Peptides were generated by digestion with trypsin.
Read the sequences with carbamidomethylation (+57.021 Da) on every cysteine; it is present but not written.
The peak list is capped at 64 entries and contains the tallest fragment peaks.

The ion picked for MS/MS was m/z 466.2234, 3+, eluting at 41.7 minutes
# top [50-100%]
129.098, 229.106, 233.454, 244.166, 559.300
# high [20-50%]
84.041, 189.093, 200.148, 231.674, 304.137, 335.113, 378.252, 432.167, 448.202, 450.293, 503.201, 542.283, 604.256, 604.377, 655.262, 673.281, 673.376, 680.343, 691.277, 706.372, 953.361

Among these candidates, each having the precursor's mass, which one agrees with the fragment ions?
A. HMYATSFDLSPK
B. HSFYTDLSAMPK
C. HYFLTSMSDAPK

Answer: A
b and y ions matched: 7 for A, 1 for B and 2 for C.

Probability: 99%
Fragment matches: 244.166 = y2+ +PK, 559.300 = y5+ +DLS, 706.372 = y6+ +F, 432.167 = b3+ +HMY, 503.201 = b4+ +A, 604.256 = b5+ +T, 691.277 = b6+ +S, 953.361 = b8+ +FD, 542.283 = y5-NH3+, 673.281 = b6-H2O+